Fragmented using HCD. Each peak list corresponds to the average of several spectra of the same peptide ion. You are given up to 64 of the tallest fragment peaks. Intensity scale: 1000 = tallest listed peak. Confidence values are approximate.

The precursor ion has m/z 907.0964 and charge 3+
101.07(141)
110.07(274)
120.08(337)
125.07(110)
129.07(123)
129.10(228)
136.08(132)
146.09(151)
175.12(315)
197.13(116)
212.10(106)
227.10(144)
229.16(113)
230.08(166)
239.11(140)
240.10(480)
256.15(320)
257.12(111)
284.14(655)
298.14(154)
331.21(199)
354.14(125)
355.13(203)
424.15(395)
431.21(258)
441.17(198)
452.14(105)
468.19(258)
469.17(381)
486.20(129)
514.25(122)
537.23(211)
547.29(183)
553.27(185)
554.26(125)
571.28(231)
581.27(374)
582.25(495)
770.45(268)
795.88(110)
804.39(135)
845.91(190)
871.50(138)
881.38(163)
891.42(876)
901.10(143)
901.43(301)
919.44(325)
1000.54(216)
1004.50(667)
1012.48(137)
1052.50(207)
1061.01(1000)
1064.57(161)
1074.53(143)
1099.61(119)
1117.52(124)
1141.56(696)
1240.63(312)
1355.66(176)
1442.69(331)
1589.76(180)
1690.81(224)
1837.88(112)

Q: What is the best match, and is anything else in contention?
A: QQDNIPWFTFSDVHLSQESEGVR 99%

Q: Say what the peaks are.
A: 1061.01: y18 2+; 891.42: y8; 1141.56: y10; 1004.50: y9; 284.14: internal PW; 582.25: b5-NH3; 240.10: b2-NH3; 469.17: b4-NH3; 581.27: b5-H2O; 120.08: immonium F; 1442.69: y13; 919.44: y16 2+; 256.15: internal PW-CO; 175.12: y1; 1240.63: y11; 901.43: parent-NH3 3+; 110.07: immonium H; 431.21: internal PWF; 468.19: b4-H2O; 571.28: y10 2+; 1690.81: y15; 1052.50: y18-NH3 2+; 355.13: b3-NH3; 331.21: y3; 845.91: y15 2+; 547.29: y5; 1589.76: y14; 1355.66: y12; 230.08: internal DN; 901.10: parent-H2O 3+; 101.07: a1; 239.11: b2-H2O; 1012.48: y17 2+; 804.39: y7; 486.20: b4; 354.14: b3-H2O; 1837.88: y16; 257.12: b2